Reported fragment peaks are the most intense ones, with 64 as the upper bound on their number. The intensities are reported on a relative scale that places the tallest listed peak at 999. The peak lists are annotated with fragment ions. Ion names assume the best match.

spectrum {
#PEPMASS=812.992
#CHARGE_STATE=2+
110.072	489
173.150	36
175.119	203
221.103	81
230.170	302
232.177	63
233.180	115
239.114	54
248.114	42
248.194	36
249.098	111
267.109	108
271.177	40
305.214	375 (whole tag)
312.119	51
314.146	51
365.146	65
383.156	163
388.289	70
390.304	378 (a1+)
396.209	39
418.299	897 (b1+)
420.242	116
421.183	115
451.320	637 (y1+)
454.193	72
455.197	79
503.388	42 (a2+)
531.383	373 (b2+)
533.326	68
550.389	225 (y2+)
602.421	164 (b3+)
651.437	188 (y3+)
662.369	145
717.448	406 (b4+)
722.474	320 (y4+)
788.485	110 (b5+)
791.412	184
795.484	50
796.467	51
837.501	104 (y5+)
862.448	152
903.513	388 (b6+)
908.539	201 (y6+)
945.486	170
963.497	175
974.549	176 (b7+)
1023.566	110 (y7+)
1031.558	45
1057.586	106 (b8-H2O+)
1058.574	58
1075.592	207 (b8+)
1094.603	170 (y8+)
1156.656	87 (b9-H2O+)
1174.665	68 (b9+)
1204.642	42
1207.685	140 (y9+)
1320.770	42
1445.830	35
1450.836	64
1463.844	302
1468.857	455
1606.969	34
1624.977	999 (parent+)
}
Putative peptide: [+304.2071]-IIADADATVK[+304.2071] - 0.99
Cleavages seen: 9 of 9
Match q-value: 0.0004
Taxon: Homo sapiens
Measured neutral mass: 1623.969 Da
Order taken from the database: none

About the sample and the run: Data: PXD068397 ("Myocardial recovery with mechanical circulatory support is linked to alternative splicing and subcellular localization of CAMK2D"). Taxon: Homo sapiens. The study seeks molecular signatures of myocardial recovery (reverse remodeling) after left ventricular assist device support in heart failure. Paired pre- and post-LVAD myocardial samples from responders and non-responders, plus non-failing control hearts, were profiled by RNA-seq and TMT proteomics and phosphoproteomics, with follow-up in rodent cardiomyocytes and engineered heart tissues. The peptides come from proteins digested with trypsin. Note that the instrument was Q Exactive HF-X. The software merged each recognised isotope cluster into one peak at charge 1.